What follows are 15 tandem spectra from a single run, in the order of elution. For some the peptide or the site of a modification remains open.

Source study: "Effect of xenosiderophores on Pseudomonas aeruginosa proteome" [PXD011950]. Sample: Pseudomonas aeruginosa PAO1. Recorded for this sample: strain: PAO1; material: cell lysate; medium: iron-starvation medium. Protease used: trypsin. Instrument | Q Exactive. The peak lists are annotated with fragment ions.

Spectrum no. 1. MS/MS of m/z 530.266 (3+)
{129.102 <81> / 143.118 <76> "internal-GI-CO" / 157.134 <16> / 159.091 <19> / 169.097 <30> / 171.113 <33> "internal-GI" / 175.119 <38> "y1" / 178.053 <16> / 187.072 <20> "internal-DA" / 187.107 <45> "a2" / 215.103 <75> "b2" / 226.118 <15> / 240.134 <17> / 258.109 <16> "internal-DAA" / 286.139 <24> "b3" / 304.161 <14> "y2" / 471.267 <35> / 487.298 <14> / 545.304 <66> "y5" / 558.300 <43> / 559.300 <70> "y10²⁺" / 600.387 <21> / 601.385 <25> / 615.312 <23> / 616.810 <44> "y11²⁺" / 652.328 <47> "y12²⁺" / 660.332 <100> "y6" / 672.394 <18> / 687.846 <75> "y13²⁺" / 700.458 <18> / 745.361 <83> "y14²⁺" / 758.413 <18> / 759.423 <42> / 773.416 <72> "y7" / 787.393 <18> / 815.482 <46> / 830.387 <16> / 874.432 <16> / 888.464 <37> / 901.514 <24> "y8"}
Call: VDAADSEKLN[+0.9840]GIAER (very strong)

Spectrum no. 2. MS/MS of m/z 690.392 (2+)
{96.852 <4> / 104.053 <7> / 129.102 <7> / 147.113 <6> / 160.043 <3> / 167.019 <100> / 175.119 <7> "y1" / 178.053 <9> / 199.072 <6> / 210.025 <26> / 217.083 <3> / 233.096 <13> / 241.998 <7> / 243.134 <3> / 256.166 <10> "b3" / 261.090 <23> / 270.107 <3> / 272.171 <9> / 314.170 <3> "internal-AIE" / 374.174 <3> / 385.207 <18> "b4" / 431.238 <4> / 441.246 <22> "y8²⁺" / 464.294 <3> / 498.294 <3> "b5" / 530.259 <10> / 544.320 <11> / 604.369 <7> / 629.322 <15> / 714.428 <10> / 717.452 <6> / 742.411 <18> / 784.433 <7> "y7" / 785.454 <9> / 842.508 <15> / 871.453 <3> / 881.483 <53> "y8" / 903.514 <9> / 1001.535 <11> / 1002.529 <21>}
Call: AAIELPPAEKPSR selected as M+1 (moderate)

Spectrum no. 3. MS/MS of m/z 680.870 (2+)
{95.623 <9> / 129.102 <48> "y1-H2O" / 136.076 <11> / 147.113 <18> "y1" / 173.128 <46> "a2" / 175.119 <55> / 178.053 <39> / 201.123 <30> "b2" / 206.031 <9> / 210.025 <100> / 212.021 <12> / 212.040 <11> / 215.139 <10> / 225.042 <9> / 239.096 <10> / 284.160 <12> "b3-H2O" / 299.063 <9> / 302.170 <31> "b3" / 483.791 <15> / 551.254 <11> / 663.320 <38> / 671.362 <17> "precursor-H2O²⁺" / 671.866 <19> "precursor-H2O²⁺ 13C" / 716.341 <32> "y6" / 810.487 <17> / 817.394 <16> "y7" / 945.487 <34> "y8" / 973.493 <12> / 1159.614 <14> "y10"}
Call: TVTIKTPDDIEK selected as M+1 (very strong)

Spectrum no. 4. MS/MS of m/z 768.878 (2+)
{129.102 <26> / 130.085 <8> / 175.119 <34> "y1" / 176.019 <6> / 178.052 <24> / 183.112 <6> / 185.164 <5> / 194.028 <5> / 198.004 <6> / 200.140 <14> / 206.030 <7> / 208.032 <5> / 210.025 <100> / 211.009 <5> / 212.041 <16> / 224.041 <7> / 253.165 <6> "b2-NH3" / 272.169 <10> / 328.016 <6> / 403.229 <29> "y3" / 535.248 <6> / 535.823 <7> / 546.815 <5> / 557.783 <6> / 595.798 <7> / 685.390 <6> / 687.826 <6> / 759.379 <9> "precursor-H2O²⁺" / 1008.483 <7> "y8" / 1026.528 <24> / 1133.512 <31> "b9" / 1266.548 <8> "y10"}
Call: LREEFSQQDVER selected as M+1 (strong)

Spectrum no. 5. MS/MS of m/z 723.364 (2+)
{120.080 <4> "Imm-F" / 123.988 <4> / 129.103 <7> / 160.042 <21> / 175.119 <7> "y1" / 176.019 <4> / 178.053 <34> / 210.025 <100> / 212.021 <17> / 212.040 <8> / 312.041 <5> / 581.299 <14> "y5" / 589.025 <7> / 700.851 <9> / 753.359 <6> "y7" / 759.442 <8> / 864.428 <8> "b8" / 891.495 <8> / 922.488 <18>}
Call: GTLTYRGDTFTGR selected as M+1 (strong)

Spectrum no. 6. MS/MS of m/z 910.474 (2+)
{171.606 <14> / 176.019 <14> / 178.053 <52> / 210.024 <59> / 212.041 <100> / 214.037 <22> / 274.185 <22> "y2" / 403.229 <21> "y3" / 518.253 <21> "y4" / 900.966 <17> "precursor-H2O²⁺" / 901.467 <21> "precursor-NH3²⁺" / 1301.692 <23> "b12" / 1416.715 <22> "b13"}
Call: VLHTQGRPLSPDDEVR selected as M+1 (weak)

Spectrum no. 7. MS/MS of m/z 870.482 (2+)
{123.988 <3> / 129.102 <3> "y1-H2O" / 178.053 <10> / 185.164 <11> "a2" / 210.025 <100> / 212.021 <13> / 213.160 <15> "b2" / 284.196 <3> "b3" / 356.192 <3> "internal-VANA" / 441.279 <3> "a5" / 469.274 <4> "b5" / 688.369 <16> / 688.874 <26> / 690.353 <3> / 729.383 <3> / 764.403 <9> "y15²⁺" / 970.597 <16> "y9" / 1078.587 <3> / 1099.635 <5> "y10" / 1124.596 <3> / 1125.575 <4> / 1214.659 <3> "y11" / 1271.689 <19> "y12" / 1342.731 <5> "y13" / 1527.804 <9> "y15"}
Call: IVANAGDEPSVVVDKVK (strong)

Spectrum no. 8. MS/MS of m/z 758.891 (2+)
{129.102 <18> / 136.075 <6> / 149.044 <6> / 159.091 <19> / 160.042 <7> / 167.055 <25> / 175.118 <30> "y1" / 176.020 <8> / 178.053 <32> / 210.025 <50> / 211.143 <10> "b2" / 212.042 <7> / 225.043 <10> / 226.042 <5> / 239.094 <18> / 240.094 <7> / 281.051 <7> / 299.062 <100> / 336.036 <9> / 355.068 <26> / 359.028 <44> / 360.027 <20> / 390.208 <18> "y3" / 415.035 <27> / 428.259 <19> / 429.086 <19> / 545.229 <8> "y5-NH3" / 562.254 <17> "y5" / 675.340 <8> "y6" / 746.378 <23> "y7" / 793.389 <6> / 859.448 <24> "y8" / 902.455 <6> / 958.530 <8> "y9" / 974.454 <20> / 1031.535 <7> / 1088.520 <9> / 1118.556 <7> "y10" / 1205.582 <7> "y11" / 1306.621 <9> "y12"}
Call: IPTSC[+57.0215]VLAIGN[+0.9840]SQR (strong)

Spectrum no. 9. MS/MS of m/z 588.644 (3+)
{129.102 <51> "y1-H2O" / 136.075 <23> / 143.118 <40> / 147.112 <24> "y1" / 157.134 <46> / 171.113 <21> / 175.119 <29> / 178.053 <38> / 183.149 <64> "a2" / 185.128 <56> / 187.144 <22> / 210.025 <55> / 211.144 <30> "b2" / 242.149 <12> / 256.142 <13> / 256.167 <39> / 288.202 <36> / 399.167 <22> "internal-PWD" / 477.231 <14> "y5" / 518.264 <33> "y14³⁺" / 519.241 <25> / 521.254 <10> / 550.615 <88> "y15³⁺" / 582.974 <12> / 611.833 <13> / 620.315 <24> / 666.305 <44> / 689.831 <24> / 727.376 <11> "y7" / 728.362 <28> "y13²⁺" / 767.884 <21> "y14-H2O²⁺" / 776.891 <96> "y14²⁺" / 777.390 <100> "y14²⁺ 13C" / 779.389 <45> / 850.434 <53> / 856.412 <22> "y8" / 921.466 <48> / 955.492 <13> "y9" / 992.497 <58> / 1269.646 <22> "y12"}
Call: LPPWDAKVEHLSGGEK selected as M+1 (very strong)

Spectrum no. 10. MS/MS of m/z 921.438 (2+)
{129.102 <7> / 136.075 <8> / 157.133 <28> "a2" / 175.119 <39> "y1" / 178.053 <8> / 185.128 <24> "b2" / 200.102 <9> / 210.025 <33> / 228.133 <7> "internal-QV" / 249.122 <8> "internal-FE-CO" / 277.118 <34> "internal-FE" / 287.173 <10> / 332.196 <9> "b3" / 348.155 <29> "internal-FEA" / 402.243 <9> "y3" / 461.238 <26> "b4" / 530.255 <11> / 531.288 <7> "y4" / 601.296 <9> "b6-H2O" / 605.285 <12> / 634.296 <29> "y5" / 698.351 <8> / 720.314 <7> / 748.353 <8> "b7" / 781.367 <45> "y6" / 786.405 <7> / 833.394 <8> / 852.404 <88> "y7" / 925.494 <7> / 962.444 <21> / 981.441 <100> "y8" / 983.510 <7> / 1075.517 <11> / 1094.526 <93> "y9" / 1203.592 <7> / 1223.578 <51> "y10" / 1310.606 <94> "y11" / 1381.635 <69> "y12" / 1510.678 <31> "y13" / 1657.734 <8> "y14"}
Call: ALFEASELEAFCEQVR (very strong)

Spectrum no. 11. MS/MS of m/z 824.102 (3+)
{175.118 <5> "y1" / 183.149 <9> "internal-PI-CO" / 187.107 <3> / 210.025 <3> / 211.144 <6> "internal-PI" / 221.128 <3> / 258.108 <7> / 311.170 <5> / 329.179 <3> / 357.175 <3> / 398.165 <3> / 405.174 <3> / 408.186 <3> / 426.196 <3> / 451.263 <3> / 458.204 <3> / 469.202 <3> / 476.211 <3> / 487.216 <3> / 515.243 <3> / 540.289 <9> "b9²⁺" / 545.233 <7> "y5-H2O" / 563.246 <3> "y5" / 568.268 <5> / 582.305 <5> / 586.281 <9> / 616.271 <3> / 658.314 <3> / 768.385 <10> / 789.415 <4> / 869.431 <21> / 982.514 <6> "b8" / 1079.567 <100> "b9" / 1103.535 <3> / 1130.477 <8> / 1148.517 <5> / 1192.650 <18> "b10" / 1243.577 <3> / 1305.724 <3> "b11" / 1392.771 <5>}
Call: LREQNNQVPIIMLTAKGDEGSR selected as M+1 (moderate)

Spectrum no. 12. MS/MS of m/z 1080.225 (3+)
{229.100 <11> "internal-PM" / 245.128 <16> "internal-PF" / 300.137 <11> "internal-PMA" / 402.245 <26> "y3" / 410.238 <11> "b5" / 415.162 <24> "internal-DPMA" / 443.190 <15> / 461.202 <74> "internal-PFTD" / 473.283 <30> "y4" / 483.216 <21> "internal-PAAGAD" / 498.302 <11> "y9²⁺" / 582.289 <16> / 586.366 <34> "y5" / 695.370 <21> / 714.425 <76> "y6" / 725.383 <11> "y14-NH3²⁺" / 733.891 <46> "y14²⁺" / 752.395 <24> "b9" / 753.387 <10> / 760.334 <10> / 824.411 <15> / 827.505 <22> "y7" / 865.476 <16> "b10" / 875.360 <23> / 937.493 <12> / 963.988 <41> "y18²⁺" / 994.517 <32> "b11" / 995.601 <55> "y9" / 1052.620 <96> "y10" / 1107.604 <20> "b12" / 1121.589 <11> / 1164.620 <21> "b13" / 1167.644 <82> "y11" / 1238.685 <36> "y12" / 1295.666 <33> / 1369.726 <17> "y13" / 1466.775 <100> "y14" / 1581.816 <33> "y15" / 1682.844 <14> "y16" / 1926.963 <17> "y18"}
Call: GLPAAGADVIELGM[+15.9949]PFTDPMADGPAIQLANIR selected as M+1 (strong)

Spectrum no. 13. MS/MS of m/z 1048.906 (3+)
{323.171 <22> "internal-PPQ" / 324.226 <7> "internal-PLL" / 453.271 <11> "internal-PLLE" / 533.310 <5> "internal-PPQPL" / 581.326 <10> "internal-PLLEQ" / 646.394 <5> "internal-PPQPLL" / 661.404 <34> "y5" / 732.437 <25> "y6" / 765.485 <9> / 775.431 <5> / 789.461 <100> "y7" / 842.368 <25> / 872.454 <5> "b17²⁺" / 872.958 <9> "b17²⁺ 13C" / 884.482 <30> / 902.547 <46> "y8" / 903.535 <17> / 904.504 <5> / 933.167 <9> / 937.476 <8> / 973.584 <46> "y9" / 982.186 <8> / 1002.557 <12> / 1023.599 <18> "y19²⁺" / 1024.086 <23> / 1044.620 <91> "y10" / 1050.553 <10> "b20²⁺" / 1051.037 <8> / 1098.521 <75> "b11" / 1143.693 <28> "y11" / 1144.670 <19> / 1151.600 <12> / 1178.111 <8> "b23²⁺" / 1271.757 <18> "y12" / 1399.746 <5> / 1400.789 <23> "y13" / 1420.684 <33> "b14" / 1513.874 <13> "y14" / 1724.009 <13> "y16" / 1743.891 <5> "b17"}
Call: AGKPALC[+57.0215]GDLDPPQPLLEQVAALGAPLYLR selected as M+1 (strong)

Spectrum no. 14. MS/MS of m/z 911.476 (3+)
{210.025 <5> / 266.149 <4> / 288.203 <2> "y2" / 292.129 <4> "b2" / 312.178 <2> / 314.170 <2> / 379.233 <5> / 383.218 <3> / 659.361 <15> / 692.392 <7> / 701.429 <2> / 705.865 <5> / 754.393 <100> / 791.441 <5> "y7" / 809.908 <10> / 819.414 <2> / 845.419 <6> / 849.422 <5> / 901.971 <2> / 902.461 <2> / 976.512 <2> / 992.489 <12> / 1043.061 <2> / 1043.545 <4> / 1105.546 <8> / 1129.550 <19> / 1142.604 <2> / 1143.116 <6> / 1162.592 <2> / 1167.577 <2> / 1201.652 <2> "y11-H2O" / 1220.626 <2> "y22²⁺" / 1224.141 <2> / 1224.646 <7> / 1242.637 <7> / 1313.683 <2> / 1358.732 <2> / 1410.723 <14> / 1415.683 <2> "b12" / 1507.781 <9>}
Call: YQAWQGERVEPAPVESLVAAFDLR selected as M+1 (very weak)

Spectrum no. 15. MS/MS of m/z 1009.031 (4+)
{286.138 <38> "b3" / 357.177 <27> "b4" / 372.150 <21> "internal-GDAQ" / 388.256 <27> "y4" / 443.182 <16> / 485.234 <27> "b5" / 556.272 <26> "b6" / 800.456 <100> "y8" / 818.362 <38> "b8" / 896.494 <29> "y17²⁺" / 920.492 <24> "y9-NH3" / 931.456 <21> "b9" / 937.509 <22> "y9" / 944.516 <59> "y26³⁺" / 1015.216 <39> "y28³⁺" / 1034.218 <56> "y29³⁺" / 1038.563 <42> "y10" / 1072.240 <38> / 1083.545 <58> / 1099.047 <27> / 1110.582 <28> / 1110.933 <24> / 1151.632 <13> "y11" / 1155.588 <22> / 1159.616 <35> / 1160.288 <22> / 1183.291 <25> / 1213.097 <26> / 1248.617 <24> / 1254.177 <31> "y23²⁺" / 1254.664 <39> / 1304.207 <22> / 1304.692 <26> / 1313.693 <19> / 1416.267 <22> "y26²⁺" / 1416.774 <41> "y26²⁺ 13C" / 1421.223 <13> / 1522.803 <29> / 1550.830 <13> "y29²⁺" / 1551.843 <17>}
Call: IGDAQAFDLGPDPQVTMVIRDPSLLTEITHPSLDALGK selected as M+2 (strong)